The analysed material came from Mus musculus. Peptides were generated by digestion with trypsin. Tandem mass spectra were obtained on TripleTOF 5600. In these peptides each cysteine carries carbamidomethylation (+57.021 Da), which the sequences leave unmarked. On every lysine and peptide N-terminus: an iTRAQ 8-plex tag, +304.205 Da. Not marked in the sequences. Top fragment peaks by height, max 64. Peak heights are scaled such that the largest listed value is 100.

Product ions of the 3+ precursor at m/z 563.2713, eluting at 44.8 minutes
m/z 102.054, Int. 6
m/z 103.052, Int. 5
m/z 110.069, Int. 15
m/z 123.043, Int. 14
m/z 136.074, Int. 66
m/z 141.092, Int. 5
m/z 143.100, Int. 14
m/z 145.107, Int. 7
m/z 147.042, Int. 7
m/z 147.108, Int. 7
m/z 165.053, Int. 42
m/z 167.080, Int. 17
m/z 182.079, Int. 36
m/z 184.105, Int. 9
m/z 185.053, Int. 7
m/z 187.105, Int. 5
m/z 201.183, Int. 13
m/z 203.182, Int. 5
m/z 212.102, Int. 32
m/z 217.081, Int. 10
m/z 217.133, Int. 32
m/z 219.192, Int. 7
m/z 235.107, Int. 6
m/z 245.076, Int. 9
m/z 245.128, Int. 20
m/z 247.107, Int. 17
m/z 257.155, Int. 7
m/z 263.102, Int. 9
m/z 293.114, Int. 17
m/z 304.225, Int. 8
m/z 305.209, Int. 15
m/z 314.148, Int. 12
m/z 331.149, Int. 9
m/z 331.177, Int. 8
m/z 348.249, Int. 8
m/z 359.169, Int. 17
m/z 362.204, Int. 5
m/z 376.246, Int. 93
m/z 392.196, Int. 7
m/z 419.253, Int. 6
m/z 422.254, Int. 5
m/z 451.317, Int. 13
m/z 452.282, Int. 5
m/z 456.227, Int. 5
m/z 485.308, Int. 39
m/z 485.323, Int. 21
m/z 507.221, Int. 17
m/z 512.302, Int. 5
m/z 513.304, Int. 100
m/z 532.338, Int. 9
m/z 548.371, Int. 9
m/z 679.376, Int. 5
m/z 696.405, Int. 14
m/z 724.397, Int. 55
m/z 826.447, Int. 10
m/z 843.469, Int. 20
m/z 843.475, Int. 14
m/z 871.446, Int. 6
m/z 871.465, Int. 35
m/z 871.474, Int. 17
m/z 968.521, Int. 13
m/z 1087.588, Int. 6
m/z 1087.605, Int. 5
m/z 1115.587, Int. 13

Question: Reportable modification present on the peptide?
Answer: No modifications to list.

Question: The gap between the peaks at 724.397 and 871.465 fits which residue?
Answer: The observed gap, 147.068, agrees with the residue mass of phenylalanine (F), 147.068.

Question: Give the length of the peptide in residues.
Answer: The peptide has 11 residues.

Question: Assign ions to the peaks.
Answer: {"513.304": "b2", "376.246": "b1", "136.074": "Imm-Y", "724.397": "b4", "485.308": "a2", "182.079": "y1", "871.465": "b5", "217.133": "int(FP-CO)", "212.102": "int(PN)", "843.469": "a5", "245.128": "int(FP)", "293.114": "y2-H2O", "359.169": "int(PNF)", "507.221": "int(PFFD)", "110.069": "Imm-H", "305.209": "whole tag", "696.405": "a4", "968.521": "b6", "1115.587": "b7", "217.081": "int(DE-CO)", "263.102": "int(FD)", "184.105": "int(PN-CO)", "245.076": "int(DE)", "348.249": "a1", "257.155": "b2^2", "392.196": "int(FPF)", "102.054": "Imm-E", "235.107": "int(FD-CO)", "1087.588": "a7"}

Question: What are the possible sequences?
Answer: AHPNFPFFDEY
Conf.: 0.99
Competing matches: none in contention

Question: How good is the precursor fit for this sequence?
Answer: Calc. m/z 563.2734, error -3.8 ppm.

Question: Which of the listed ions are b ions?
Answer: b1, b2, b4, b5, b6 and b7.